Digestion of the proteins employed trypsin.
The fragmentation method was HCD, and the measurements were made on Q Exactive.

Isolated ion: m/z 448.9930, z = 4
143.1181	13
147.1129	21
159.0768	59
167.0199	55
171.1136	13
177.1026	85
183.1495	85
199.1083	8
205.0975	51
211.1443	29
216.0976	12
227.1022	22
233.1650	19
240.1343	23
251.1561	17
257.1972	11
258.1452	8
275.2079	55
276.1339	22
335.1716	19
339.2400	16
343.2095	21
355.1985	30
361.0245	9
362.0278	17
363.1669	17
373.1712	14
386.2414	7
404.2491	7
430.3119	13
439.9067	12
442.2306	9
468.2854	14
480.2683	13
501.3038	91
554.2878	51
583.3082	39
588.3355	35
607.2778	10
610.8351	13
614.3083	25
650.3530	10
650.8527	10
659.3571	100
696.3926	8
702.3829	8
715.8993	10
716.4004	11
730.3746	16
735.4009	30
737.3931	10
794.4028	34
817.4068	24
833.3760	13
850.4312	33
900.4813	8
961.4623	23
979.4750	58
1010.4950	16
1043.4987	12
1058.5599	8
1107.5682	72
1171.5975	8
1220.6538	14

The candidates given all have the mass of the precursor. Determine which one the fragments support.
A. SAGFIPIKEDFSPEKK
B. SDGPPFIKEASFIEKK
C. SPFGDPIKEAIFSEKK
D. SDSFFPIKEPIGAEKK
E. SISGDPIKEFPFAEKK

SAGFIPIKEDFSPEKK, option A. Tally of matched b and y ions: 20 for A, 3 for B, 3 for C, 3 for D and 4 for E.

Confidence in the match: 99%
Fragment ions: y1 147.1129, y2 275.2079, y3 404.2491, y4 501.3038, y4 2+ 251.1561, y5 588.3355, y6 735.4009, y7 850.4312, y8 979.4750, y9 1107.5682, y9 2+ 554.2878, y10 1220.6538, y10 2+ 610.8351, y11 2+ 659.3571, y11 3+ 439.9067, y12 2+ 715.8993, b2 159.0768, b3 216.0976, b4 363.1669, b10 1058.5599, y2-H2O 257.1972, y3-H2O 386.2414, y8-H2O 961.4623, y11-H2O 2+ 650.3530, a4 335.1716, internal-GF-CO 177.1026, internal-IP-CO 183.1495, internal-PE-CO 199.1083, internal-GF 205.0975, internal-IP 211.1443, internal-PE 227.1022, internal-KE-H2O 240.1343, internal-KE 258.1452, internal-AGF 276.1339, internal-PIK 339.2400, internal-PEK 355.1985, internal-KED 373.1712, internal-SPEK 442.2306, internal-PIKE 468.2854, internal-PIKED 583.3082, internal-PIKEDF 730.3746, y11-H2O 2+ 13C 650.8527, y12 2+ 13C 716.4004